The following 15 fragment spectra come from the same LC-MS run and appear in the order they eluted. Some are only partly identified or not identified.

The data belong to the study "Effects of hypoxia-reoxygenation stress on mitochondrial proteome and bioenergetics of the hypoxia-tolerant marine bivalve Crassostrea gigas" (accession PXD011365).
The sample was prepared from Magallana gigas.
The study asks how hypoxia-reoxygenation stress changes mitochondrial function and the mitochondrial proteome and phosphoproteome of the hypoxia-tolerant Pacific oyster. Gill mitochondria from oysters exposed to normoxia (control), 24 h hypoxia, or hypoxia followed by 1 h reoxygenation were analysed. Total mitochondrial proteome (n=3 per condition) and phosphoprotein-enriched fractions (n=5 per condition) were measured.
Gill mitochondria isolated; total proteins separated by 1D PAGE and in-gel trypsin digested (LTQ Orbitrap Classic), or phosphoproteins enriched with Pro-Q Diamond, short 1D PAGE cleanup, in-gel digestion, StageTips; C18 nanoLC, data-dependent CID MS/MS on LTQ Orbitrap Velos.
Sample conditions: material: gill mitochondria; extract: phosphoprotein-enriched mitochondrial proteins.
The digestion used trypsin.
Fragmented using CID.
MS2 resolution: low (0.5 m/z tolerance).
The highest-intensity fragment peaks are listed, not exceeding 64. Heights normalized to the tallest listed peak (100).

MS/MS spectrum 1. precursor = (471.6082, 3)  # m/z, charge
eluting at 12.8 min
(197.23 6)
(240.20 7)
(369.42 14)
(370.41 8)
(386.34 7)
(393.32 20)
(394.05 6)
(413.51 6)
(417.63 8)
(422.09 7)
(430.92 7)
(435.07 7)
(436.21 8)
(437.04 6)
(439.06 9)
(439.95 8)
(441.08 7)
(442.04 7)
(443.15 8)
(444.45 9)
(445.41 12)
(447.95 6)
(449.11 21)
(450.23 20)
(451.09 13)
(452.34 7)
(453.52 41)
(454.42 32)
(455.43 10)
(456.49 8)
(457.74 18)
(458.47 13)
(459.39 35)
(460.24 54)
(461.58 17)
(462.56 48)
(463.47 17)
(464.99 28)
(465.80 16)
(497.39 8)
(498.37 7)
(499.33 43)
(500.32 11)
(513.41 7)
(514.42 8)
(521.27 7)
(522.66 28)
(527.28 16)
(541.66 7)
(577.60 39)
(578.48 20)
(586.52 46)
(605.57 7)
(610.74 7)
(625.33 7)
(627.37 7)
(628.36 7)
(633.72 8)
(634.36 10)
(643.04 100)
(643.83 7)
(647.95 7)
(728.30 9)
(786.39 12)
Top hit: KIQEESAKPVVGK - very high, 99%
Assignments: {"y8^2+": 393.32, "y9^2+ or b8^2+": 457.74, "y5 or b4": 499.33, "y10^2+": 522.66, "y11^2+": 586.52, "b11^2+": 605.57, "y6": 627.37, "b5": 628.36, "y12^2+": 643.04, "b7": 786.39}

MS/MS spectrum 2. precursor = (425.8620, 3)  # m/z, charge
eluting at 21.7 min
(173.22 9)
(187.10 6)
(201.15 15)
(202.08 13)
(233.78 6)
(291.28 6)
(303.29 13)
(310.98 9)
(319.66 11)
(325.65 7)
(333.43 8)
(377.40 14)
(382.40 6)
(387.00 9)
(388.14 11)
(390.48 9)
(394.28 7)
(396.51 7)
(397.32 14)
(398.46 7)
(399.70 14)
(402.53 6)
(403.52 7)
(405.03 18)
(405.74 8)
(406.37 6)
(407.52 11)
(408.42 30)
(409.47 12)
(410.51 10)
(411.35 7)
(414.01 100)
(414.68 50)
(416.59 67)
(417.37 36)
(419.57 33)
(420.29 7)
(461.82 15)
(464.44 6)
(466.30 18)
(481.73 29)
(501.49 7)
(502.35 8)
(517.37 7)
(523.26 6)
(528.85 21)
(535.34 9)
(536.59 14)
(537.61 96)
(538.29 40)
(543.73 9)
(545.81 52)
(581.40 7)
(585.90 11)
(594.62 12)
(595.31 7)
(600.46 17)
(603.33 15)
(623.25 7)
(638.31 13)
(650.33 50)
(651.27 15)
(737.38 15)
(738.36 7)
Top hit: SNAHLN(+0.98)GDYQR - very high, 98%
Assignments: {"y3^2+": 233.78, "y4^2+": 291.28, "y2": 303.29, "y5^2+ or b6^2+": 319.66, "y6^2+": 377.40, "b8^2+": 405.74, "y3": 466.30, "y8^2+": 502.35, "b5": 523.26, "y9^2+": 537.61, "y4": 581.40, "y5 or b6": 638.31}

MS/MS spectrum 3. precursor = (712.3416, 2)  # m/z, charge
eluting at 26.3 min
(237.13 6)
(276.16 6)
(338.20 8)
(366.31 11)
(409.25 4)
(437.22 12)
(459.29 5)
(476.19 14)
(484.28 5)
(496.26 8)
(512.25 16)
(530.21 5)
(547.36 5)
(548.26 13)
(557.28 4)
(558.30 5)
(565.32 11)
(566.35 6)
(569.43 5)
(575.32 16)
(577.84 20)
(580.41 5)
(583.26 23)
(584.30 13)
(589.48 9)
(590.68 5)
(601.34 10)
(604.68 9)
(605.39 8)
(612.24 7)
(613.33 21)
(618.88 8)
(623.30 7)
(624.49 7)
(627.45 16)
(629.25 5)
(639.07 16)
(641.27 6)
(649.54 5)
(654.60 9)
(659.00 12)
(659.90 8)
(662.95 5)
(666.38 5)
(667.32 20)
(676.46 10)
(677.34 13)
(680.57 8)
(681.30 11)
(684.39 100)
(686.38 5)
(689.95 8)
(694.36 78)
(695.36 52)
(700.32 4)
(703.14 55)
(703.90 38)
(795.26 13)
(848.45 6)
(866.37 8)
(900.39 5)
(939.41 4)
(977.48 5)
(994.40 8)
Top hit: DVC(+57.02)AEHNLTHVK isolated at M+1 - moderate, 75%
Assignments: {"y3-NH3": 366.31, "y4": 484.28, "a5": 547.36, "b5-H2O": 557.28, "b5": 575.32, "b10^2+": 589.48, "b11^2+": 639.07, "y11^2+": 654.60, "b6-H2O or y6-NH3": 694.36, "precursor-H2O^2+": 703.14, "y7": 848.45, "b8": 939.41, "y8": 977.48}

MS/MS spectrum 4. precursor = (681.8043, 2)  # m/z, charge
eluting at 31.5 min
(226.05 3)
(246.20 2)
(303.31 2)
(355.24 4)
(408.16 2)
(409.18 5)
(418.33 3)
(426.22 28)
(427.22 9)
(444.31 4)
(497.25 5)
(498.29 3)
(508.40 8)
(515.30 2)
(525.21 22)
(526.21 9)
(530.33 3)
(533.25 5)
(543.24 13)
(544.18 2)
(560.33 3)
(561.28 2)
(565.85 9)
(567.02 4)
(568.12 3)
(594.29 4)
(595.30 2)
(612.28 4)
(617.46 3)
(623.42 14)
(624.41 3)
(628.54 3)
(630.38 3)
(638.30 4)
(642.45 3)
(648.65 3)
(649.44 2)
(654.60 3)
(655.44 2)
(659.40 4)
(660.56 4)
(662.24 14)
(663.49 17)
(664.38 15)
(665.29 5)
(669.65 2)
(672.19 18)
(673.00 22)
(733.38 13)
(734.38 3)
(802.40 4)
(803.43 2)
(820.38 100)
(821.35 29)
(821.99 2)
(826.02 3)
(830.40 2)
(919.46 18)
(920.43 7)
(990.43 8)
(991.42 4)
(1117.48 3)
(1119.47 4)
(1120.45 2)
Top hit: ENEAVSAEN(+0.98)GDVK - very high, 98%
Assignments: {"b2-H2O": 226.05, "y2": 246.20, "b3-H2O": 355.24, "y4": 418.33, "b4-H2O": 426.22, "b4": 444.31, "b5-H2O": 525.21, "y5": 533.25, "b5": 543.24, "b5 isotope": 544.18, "y11^2+": 560.33, "b6-H2O": 612.28, "b6": 630.38, "y6": 662.24, "precursor-H2O^2+": 673.00, "y7": 733.38, "y7 isotope": 734.38, "y8": 820.38, "y8 isotope": 821.35, "b8": 830.40, "y9": 919.46, "y9 isotope": 920.43, "y10": 990.43, "y10 isotope": 991.42, "b11": 1117.48, "y11": 1119.47, "y11 isotope": 1120.45}

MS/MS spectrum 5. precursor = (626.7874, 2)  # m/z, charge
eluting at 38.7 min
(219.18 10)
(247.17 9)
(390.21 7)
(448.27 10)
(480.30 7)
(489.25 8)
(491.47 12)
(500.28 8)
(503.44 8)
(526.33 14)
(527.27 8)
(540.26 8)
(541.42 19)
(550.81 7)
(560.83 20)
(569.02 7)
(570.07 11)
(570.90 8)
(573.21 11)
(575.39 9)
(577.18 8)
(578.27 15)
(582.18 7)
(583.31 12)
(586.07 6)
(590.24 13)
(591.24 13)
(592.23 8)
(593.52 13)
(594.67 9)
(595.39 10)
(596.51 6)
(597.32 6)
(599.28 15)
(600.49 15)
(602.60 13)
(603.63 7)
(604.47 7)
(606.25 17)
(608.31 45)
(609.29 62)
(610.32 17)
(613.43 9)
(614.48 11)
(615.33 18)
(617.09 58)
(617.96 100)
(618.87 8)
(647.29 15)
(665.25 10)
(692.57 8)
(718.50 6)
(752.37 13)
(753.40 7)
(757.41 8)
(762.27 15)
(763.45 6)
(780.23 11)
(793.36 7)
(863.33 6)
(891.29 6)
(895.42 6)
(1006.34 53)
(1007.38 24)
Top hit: FVN(+0.98)EDGTVNEK - very high, 99%
Assignments: {"a2": 219.18, "b2": 247.17, "y3": 390.21, "y4": 489.25, "y5-NH3": 573.21, "y5": 590.24, "b5": 606.25, "precursor-H2O^2+": 617.96, "y6": 647.29, "y7": 762.27, "y7 isotope": 763.45, "b8": 863.33, "y8": 891.29, "y9": 1006.34, "y9 isotope": 1007.38}

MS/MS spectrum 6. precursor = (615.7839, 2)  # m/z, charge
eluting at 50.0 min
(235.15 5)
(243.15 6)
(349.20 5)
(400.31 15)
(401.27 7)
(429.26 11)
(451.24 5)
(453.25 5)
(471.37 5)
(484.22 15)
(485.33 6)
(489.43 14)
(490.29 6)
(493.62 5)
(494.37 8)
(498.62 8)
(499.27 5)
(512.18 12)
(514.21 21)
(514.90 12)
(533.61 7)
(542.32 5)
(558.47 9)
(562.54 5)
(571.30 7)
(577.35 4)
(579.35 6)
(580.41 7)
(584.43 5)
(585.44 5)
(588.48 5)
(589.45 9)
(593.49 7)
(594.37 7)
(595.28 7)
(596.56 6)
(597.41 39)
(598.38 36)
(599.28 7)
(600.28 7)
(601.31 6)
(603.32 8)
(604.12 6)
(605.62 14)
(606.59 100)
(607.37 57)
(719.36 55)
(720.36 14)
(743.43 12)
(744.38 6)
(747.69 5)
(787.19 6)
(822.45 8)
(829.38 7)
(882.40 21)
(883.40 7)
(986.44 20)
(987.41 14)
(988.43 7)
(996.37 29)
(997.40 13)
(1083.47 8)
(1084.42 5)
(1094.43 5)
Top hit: FSNYTEN(+0.98)NLK - low, 50%; FSNYTENN(+0.98)LK - low, 45%
Assignments (best match): {"b2": 235.15, "y2-NH3": 243.15, "b3": 349.20, "a4": 484.22, "y8^2+": 498.62, "b4": 512.18, "y9^2+": 542.32, "b5-H2O": 595.28, "precursor-H2O^2+": 606.59, "y6": 719.36, "y6 isotope": 720.36, "y7": 882.40, "y7 isotope": 883.40, "y8": 996.37, "y8 isotope": 997.40, "y9": 1083.47, "b9": 1084.42}

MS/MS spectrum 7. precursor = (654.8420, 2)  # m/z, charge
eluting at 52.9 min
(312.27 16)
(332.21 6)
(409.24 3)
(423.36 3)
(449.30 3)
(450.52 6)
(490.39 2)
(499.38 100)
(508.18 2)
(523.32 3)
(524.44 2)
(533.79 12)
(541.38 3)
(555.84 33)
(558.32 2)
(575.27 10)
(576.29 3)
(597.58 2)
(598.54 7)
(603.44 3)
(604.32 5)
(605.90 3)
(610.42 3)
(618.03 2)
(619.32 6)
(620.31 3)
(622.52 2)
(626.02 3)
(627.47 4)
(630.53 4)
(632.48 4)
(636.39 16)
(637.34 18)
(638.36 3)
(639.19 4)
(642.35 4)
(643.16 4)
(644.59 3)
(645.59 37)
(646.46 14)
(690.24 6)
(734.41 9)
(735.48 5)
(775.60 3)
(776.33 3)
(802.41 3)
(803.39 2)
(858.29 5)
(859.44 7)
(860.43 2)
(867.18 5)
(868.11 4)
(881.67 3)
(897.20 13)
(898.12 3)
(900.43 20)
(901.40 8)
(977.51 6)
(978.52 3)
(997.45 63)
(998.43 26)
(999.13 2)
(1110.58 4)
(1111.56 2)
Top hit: TPLPPIDQN(+0.98)GQK - high, 95%
Assignments: {"b3": 312.27, "y3": 332.21, "b4": 409.24, "y9^2+": 499.38, "y10^2+": 555.84, "y5-NH3": 558.32, "y5": 575.27, "y5 isotope": 576.29, "y11^2+": 604.32, "b6": 619.32, "b6 isotope": 620.31, "precursor-H2O^2+": 645.59, "y6": 690.24, "b7": 734.41, "b7 isotope": 735.48, "y8": 900.43, "y8 isotope": 901.40, "b9": 977.51, "b9 isotope": 978.52, "y9": 997.45, "y9 isotope": 998.43, "y10": 1110.58, "y10 isotope": 1111.56}

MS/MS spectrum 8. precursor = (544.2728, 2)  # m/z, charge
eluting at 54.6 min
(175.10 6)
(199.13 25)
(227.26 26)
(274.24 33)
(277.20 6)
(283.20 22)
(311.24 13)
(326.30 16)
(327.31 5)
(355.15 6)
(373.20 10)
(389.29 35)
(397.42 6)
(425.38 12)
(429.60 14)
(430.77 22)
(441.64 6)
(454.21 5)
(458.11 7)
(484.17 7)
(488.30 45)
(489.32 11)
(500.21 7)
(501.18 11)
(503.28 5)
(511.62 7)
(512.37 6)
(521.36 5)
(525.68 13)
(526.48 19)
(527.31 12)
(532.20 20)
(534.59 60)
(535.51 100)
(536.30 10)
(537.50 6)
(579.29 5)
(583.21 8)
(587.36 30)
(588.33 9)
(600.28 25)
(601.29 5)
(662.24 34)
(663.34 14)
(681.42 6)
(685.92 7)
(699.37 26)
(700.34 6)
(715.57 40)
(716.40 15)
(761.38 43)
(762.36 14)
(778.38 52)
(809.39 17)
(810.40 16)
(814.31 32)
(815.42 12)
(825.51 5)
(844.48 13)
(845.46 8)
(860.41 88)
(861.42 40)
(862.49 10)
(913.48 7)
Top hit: N(+0.98)GAEQVVDVR - high, 95%
Assignments: {"y1": 175.10, "y2": 274.24, "b4-H2O": 355.15, "b4": 373.20, "y3": 389.29, "b5-NH3": 484.17, "y4": 488.30, "y4 isotope": 489.32, "b5": 501.18, "precursor-H2O^2+": 535.51, "b6-NH3": 583.21, "y5": 587.36, "y5 isotope": 588.33, "b6": 600.28, "b6 isotope": 601.29, "b7-H2O": 681.42, "b7": 699.37, "b7 isotope": 700.34, "y6": 715.57, "y6 isotope": 716.40, "b8": 814.31, "b8 isotope": 815.42, "y7": 844.48, "y7 isotope": 845.46, "b9": 913.48}

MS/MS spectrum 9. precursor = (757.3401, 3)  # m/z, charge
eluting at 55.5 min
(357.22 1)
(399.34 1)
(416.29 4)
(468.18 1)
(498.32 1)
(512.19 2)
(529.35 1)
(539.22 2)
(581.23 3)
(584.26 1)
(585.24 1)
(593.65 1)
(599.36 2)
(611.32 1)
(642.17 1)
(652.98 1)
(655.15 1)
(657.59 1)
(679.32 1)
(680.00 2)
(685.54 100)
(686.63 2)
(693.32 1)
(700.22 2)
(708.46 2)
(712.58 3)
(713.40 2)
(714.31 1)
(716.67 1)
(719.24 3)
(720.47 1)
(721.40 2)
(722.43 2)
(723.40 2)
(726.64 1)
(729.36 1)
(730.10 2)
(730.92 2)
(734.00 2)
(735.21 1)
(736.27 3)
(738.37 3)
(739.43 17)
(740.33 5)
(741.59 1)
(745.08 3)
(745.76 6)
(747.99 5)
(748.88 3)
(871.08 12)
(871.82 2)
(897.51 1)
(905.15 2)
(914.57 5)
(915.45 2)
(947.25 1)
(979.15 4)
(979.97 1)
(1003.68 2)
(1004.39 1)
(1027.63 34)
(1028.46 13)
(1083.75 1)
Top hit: NTPESPPTMTHEDENITEAR isolated at M+1 - very high, 99%
Assignments: {"y15^3+": 581.23, "y18^3+": 685.54, "y15^2+": 871.08, "y16^2+": 914.57, "y17^2+": 979.15, "y18^2+": 1027.63}

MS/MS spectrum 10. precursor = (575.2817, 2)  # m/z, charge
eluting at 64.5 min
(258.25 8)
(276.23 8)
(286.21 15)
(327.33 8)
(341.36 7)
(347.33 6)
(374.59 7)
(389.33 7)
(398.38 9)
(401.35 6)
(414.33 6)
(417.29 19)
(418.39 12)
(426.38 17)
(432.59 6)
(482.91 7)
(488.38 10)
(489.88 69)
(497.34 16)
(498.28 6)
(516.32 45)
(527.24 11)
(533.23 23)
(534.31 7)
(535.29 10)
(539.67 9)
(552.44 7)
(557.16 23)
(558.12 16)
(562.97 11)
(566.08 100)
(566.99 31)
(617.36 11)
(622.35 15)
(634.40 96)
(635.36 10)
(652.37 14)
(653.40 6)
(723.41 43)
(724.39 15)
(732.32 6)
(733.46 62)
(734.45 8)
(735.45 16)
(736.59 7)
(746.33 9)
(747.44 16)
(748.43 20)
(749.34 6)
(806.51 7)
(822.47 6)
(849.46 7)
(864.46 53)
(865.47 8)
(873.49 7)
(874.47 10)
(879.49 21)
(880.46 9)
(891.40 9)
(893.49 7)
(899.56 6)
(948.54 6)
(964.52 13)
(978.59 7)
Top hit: N(+0.98)GIMVTDAATR - high, 95%
Assignments: {"a3 or y2-H2O": 258.25, "y2": 276.23, "b3": 286.21, "y3": 347.33, "a4": 389.33, "y4-NH3": 401.35, "b4": 417.29, "b5": 516.32, "y5": 533.23, "y5 isotope": 534.31, "precursor-H2O^2+": 566.08, "b6": 617.36, "y6": 634.40, "y6 isotope": 635.36, "b7": 732.32, "y7": 733.46, "y7 isotope": 734.45, "y8": 864.46, "y8 isotope": 865.47, "b9": 874.47}

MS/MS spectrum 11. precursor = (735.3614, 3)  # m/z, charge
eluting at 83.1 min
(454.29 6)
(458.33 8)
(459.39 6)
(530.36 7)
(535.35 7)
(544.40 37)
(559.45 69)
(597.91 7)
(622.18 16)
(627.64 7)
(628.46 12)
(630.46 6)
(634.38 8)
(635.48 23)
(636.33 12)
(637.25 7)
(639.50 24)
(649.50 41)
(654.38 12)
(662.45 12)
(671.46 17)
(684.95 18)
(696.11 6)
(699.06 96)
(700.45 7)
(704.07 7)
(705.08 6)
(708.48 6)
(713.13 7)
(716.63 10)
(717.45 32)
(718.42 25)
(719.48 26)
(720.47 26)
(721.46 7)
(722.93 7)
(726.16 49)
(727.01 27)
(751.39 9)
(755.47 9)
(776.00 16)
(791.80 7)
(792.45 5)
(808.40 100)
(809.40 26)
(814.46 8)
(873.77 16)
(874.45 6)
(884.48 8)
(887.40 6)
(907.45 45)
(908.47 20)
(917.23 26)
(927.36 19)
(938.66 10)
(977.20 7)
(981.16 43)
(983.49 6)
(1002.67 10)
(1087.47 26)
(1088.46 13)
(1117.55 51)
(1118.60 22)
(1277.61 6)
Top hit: no confident match

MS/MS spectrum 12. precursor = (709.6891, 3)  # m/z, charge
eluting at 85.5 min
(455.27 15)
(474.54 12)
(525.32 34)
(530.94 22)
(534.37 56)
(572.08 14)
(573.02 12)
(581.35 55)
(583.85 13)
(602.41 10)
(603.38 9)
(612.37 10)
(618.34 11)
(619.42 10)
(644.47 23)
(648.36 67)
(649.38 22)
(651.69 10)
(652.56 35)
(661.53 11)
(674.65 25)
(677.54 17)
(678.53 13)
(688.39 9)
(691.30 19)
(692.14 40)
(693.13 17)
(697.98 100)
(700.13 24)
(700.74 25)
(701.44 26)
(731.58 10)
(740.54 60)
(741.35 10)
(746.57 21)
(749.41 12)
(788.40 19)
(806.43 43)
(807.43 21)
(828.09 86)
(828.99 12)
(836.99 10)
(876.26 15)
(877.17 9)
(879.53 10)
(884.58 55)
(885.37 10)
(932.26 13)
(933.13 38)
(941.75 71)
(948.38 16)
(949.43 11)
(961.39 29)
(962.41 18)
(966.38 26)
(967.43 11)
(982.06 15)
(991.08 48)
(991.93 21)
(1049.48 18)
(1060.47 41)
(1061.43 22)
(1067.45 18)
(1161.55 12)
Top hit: RNALYSNAAVTC(+57.02)GTPGTFVK - high, 90%
Assignments: {"b4": 455.27, "b10^2+": 530.94, "y10^2+": 534.37, "b11^2+": 581.35, "y11^2+": 583.85, "b5": 618.34, "y6": 648.36, "y6 isotope": 649.38, "b12^2+": 661.53, "b14^2+": 740.54, "y7": 749.41, "y8-H2O": 788.40, "y8": 806.43, "y8 isotope": 807.43, "y16^2+": 836.99, "b18^2+": 941.75, "y9-H2O": 948.38, "b9": 961.39, "b9 isotope": 962.41, "y9": 966.38, "y9 isotope": 967.43, "b19-H2O^2+": 982.06, "b19^2+": 991.08, "b10": 1060.47, "b10 isotope": 1061.43, "y10": 1067.45, "b11": 1161.55}

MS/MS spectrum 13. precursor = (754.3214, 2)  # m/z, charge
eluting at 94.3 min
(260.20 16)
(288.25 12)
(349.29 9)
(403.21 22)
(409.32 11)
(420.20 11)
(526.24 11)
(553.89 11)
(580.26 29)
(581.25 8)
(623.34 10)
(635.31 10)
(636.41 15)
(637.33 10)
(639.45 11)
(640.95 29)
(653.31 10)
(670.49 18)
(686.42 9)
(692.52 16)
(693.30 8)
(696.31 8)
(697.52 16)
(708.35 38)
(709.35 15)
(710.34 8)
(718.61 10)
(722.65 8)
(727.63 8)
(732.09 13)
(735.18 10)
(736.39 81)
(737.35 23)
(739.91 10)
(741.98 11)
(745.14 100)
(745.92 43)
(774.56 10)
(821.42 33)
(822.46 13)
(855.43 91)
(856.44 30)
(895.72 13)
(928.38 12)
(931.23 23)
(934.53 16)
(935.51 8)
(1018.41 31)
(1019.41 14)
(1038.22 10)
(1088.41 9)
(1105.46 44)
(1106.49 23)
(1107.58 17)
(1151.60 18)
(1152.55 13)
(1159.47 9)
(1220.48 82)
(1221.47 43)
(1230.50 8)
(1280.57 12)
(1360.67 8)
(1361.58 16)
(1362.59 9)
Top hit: C(+71.04)LDSYFQC(+57.02)AAMK - moderate, 75%
Assignments: {"a2 or y2-H2O": 260.20, "b2": 288.25, "y3": 349.29, "b3": 403.21, "y4": 420.20, "y5": 580.26, "y5 isotope": 581.25, "b5-H2O": 635.31, "b5": 653.31, "y6": 708.35, "y6 isotope": 709.35, "precursor-H2O^2+": 745.14, "y7": 855.43, "y7 isotope": 856.44, "b7": 928.38, "y8": 1018.41, "y8 isotope": 1019.41, "b8": 1088.41, "y9": 1105.46, "y9 isotope": 1106.49, "b9": 1159.47, "y10": 1220.48, "y10 isotope": 1221.47, "b10": 1230.50, "b11": 1361.58, "b11 isotope": 1362.59}

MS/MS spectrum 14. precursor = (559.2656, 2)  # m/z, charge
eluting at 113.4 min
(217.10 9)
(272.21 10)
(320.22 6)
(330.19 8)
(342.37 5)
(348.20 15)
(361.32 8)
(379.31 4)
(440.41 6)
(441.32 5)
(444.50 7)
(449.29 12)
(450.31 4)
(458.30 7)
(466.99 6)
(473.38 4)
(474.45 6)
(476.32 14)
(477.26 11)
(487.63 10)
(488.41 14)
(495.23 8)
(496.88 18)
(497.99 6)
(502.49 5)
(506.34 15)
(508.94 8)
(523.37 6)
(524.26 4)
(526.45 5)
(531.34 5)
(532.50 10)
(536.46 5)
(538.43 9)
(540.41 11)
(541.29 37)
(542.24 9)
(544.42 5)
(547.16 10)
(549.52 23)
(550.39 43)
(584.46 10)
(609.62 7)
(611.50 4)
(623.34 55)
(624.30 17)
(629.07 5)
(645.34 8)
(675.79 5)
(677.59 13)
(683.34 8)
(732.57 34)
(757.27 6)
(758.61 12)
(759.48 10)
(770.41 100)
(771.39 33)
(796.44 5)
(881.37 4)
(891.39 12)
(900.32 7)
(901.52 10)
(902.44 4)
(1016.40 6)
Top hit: TN(+0.98)MFFDTIK - very high, 98%
Assignments: {"b2": 217.10, "a3": 320.22, "b3-H2O": 330.19, "b3": 348.20, "y3": 361.32, "y4-H2O": 458.30, "y4": 476.32, "b4": 495.23, "y8^2+": 508.94, "precursor-H2O^2+": 550.39, "y5": 623.34, "b6": 757.27, "y6": 770.41, "y6 isotope": 771.39, "y7": 901.52, "y7 isotope": 902.44}

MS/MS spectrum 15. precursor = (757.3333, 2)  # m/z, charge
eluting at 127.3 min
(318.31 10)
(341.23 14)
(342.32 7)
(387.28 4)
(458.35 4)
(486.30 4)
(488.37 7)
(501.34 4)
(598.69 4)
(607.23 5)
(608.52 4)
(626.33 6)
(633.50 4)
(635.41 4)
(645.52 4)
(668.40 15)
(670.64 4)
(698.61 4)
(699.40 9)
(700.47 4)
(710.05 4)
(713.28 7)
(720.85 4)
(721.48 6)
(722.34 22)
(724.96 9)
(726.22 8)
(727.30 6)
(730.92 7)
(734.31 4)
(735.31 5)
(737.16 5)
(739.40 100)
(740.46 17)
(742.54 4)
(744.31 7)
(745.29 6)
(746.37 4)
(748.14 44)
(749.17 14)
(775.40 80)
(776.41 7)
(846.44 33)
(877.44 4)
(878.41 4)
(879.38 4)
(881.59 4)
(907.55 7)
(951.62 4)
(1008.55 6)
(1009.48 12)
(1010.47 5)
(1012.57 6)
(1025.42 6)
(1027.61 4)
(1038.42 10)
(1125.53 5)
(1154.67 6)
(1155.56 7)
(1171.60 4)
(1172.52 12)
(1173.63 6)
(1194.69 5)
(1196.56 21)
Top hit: FYNGWAPAMSAPAM - high, 90%
Assignments: {"y3": 318.31, "y5-H2O": 458.35, "y6": 607.23, "b5": 668.40, "b6-H2O": 721.48, "b6-NH3": 722.34, "b6": 739.40, "b6 isotope": 740.46, "precursor-H2O^2+": 748.14, "y8": 775.40, "y8 isotope": 776.41, "y9": 846.44, "b8": 907.55, "b9": 1038.42, "b10": 1125.53, "b11": 1196.56}